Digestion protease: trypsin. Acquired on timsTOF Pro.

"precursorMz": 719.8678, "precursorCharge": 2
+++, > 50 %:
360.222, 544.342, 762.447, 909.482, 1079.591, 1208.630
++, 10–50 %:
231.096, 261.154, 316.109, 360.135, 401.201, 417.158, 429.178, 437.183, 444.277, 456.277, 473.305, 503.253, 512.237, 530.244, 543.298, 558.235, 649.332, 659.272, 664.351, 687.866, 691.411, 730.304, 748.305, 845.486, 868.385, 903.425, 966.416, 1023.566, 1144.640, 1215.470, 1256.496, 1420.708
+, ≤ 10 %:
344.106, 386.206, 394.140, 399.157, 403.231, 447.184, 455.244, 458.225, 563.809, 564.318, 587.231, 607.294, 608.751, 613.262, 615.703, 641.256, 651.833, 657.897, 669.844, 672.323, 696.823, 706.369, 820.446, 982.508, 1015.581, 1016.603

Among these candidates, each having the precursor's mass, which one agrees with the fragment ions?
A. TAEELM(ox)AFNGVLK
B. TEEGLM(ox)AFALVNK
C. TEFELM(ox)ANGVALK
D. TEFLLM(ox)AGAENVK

TEEGLM(ox)AFALVNK, option B. Tally of matched b and y ions: 0 for A, 16 for B, 2 for C and 3 for D.

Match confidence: almost certain, 99%
Peak labels: 261.15 [y2]; 360.22 [y3]; 473.31 [y4]; 544.34 [y5]; 691.41 [y6]; 762.45 [y7]; 909.48 [y8]; 455.24 [y8 2+]; 1079.59 [y10]; 1208.63 [y11]; 231.10 [b2]; 360.14 [b3]; 417.16 [b4]; 530.24 [b5]; 748.31 [b7]; 966.42 [b9]; 456.28 [y4-NH3]; 845.49 [y8-CH4SO]; 1015.58 [y10-CH4SO]; 512.24 [b5-H2O]; 659.27 [b6-H2O]; 730.30 [b7-H2O]; 687.87 [precursor-CH4SO 2+]; 403.23 [int AFAL]; 437.18 [int M(ox)AFA]